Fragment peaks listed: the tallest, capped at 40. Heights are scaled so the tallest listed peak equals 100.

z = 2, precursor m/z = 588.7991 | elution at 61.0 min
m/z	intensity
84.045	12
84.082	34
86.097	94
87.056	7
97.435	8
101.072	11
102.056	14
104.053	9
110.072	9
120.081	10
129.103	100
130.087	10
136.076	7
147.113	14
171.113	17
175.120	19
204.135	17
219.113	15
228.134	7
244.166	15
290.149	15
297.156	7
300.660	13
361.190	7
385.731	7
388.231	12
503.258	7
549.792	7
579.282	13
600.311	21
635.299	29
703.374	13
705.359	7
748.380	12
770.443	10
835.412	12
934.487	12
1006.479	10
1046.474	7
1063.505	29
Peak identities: y1 = 147.113 | y2 = 204.135 | y6 = 635.299 | y7 = 748.380 | y8 = 835.412 | y10 = 1006.479 | y11 = 1063.505 | b2 = 171.113 | b3 = 228.134 | y1-18 = 129.103 | y1-17 = 130.087 | y11-17 = 1046.474 | Imm-E-18 = 84.045 | Imm-K-17 = 84.082 | Imm-L/I = 86.097 | Imm-N = 87.056 | Imm-E = 102.056
Interpretation: IGGNSLSNTEGK [high, 99%]
Theoretical neutral mass: 1175.5782 Da | Precursor mass error: +4.6 ppm | Explained intensity: 63% | Backbone bonds with an ion: 8 of 11 | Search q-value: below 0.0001 | Order not fixed by the main ion series: S7-E10

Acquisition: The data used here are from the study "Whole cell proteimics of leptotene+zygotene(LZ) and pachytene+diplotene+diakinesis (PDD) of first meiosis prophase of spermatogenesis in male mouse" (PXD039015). Taxonomy: Mus musculus. Enzymatic digestion was performed using trypsin. Precursors were fragmented using HCD; instrument: Q Exactive Plus.